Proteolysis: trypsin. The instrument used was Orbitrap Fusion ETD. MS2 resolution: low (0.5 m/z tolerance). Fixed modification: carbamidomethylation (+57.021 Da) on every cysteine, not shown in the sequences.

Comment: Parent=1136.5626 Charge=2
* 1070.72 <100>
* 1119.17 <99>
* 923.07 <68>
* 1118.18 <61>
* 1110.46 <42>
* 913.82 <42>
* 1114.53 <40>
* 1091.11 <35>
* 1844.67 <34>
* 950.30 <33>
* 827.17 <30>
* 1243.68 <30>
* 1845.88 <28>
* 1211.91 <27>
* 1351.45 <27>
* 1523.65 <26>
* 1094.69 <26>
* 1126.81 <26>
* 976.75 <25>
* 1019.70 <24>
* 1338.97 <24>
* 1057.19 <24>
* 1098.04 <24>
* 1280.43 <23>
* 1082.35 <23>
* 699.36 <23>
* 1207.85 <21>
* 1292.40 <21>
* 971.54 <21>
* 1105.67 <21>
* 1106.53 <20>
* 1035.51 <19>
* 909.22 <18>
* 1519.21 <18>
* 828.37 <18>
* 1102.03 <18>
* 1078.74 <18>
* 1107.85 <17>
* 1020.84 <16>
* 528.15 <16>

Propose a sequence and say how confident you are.
IAKDRDNHCGLATAASYPVVN 95%

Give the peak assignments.
y(17)++ or b(17)++: 923.07
b(9): 1110.46
y(17)-H2O++ or b(17)-H2O++: 913.82
y(17): 1844.67
b(8): 950.30
b(12): 1351.45
b(14): 1523.65
b(11): 1280.43
a(9): 1082.35
b(6): 699.36
b(18)++ or y(18)-H2O++: 971.54
y(19)-H2O++: 1035.51